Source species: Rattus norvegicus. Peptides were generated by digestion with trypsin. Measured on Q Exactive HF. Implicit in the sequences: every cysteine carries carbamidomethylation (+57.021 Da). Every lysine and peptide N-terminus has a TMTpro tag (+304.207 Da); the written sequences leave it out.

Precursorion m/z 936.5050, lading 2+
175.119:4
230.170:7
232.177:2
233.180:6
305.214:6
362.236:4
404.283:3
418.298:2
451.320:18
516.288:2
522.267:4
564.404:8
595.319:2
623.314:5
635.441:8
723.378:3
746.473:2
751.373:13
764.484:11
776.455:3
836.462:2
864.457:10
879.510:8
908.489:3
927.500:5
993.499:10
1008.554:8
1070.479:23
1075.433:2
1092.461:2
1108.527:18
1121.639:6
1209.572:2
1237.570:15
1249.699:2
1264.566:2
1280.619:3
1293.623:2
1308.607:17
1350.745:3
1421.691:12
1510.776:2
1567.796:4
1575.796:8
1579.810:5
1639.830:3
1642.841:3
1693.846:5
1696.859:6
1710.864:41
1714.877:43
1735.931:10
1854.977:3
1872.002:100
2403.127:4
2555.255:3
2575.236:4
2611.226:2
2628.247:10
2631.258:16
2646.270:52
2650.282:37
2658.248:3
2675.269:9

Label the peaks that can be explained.
y1 +K: 451.320
y2 +L: 564.404
y3 +A: 635.441
y4 +E: 764.484
y5 +D: 879.510
y6 +E: 1008.554
y7 +L: 1121.639
y8 +Q: 1249.699
y9 +T: 1350.745
y10 +C: 1510.776
b1 +G: 362.236
b2 +C: 522.267
b3 +T: 623.314
b4 +Q: 751.373
b5 +L: 864.457
b6 +E: 993.499
b7 +D: 1108.527
b8 +E: 1237.570
b9 +A: 1308.607
b10 +L: 1421.691
y4-H2O: 746.473
a3: 595.319
a4: 723.378
a5: 836.462
a8: 1209.572
a9: 1280.619
precursor-H2O++: 927.500
precursor: 1872.002
cleaved tag: 305.214

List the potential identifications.
GCTQLEDEALK
Reliability: confident
Close rivals: none found

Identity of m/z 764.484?
The peak at m/z 764.484 comes from y4, that is, the last 4 residues (EALK), charge 1+.

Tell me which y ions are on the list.
y1, y2, y3, y4, y5, y6, y7, y8, y9 and y10.